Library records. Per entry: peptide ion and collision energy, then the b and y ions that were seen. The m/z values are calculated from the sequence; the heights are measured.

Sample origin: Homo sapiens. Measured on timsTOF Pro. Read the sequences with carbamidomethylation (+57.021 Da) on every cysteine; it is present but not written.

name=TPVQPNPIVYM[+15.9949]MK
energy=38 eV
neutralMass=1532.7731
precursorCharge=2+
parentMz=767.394
m/z        Rel. Int.  ion
298.176    79         b3
426.235    42         b4
588.252    90         y4
637.330    34         b6
847.467    39         b8
897.457    100        y7
1108.553   54         y9
//

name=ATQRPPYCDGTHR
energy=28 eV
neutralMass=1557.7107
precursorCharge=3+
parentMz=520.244
m/z        Rel. Int.  ion
235.627    45         y4²⁺
293.141    60         y5²⁺
373.156    57         y6²⁺
457.252    46         b4
470.247    38         y4
551.740    42         y9²⁺
585.274    100        y5
629.791    65         y10²⁺
693.820    58         y11²⁺
744.344    42         y12²⁺
745.305    60         y6
814.421    13         b7
908.368    62         y7
974.451    27         b8
1005.421   34         y8
//

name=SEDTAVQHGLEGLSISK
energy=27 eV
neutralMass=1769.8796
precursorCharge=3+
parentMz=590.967
m/z        Rel. Int.  ion
332.109    62         b3
347.229    57         y3
433.157    43         b4
520.790    90         y10²⁺
604.366    31         y6
634.354    62         y12²⁺
669.872    64         y13²⁺
720.396    75         y14²⁺
769.378    7          b15²⁺
777.910    100        y15²⁺
903.515    15         y9
1038.485   97         b10
1040.573   65         y10
//

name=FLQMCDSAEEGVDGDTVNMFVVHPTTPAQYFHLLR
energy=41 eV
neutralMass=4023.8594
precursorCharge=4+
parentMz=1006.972
m/z        Rel. Int.  ion
389.218    69         b3
680.289    50         b5
790.920    46         y13²⁺
795.316    40         b6
840.454    68         y14²⁺
848.478    36         y6
889.989    80         y15²⁺
953.386    7          b8
963.523    49         y16²⁺
976.536    60         y7
1047.573   67         y8
1082.428   55         b9
1086.065   79         y18²⁺
1144.626   18         y9
1186.123   75         y20²⁺
1211.471   59         b10
1243.636   80         y21²⁺
1268.492   80         b11
1272.147   95         y22²⁺
1329.660   100        y23²⁺
1367.561   54         b12
1379.194   36         y24²⁺
1407.705   81         y25²⁺
1443.774   32         y12
//